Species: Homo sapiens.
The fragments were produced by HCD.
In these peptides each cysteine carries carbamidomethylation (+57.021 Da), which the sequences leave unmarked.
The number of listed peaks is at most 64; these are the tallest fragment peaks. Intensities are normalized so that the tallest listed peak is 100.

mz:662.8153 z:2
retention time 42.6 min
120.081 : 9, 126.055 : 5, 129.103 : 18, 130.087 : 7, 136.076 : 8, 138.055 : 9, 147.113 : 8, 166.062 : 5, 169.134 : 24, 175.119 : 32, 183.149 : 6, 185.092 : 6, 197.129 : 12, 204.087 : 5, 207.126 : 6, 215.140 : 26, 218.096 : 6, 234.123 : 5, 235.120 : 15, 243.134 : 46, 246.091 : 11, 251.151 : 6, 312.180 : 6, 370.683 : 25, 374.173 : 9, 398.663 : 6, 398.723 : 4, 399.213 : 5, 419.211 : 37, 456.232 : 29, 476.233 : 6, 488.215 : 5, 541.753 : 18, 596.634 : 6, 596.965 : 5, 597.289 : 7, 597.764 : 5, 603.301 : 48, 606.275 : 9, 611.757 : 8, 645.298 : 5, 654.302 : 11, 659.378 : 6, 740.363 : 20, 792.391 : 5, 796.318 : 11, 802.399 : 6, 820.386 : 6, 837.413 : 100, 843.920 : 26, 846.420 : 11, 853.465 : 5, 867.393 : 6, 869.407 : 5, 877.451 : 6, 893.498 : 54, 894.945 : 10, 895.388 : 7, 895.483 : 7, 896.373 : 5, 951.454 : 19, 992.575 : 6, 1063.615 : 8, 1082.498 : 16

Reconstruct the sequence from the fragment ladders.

The neutral mass calculated from the precursor m/z 662.8153 and charge 2+ is 1323.616 Da.

y series, read from the C-terminus, starting from water plus a proton (19.018):
y1 175.119: +156.101 = R
y2 312.180: +137.061 = H
y3 399.213: +87.033 = S
y4 456.232: +57.019 = G
y5 603.301: +147.069 = F
y6 740.363: +137.062 = H
y7 837.413: +97.050 = P
y8 951.454: +114.041 = N
y9 1082.498: +131.044 = M
Spacing between the final y ion and MH+: 242.13 = possibly E + L/I, or K + N (order not shown)

Reading from the N-terminal end, the b series starts at a proton (1.007):
b2 243.134: +242.127 = possibly E + L/I, or K + N (order not shown)
b3 374.173: +131.039 = M
b4 488.215: +114.042 = N
b ion 869.407: +381.192 = unidentified residues

The steps fix <gap 242.127>MNPHFGSHR, where a mass stands for residues that they leave open.

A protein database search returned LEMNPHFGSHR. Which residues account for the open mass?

LE weighs 242.127, for the gap of 242.127.
Peptide mass: 1323.614 Da (calculated).

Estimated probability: 99%
Fragment ions: {"immonium F": 120.081, "y1+": 175.119, "internal-PH-CO": 207.126, "a2+": 215.140, "internal-MN-CO": 218.096, "internal-PH": 235.120, "b2+": 243.134, "internal-MN": 246.091, "y2+": 312.180, "y6++": 370.683, "b3+": 374.173, "y3+": 399.213, "y7++": 419.211, "y4+": 456.232, "y8++": 476.233, "b4+": 488.215, "y9++": 541.753, "y10-NH3++": 597.764, "y5+": 603.301, "y10++": 606.275, "parent-NH3++": 654.302, "y6+": 740.363, "y7-NH3+": 820.386, "y7+": 837.413, "b7+": 869.407, "y8+": 951.454, "y9+": 1082.498}